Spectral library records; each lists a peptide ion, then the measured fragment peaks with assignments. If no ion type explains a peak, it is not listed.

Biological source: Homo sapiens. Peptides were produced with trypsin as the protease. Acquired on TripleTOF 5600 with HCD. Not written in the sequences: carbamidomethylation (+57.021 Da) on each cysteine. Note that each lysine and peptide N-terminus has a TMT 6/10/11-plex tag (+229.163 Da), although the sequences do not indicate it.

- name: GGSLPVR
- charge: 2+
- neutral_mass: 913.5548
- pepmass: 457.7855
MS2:
112.087|4 "immonium R-NH3"
157.109|2 "y1-H2O"
158.093|13 "y1-NH3"
169.134|22 "PV-CO internal"
175.119|69 "y1"
197.129|16 "PV internal"
230.171|28 "intact tag"
257.161|10 "y2-NH3"
259.198|2 "a1"
274.187|2 "y2"
287.193|3 "b1"
316.220|2 "a2"
344.214|6 "b2"
354.214|46 "y3-NH3"
371.241|14 "y3"
403.251|17 "a3"
413.236|6 "b3-H2O"
431.246|65 "b3"
448.780|1 "precursor-H2O²⁺"
467.298|2 "y4-NH3"
484.325|4 "y4"
516.335|45 "a4"
526.319|6 "b4-H2O"
544.329|100 "b4"
571.354|2 "y5"
628.377|4 "y6"
641.381|5 "b5"
How sure: firm

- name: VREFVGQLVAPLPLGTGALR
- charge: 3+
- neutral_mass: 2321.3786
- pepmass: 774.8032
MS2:
120.080|18 "immonium F"
158.092|6 "y1-NH3"
175.119|47 "y1"
230.170|100 "intact tag"
268.165|8 "VAP internal"
301.245|5 "a1"
324.229|6 "LPL internal"
459.274|8 "b6²⁺"
523.305|59 "b7²⁺"
557.313|5 "y6-NH3"
574.333|21 "y6"
579.846|12 "b8²⁺"
597.359|10 "b3-NH3"
629.380|12 "b9²⁺"
687.414|8 "y7"
744.422|14 "b4-NH3"
767.437|10 "y8-NH3"
784.469|32 "y8"
843.497|12 "b5-NH3"
917.544|12 "b6"
994.604|29 "y10"
1017.602|16 "a7"
1028.569|7 "b7-NH3"
1045.600|25 "b7"
1065.648|15 "y11"
1130.685|25 "a8"
1158.691|8 "b8"
How sure: firm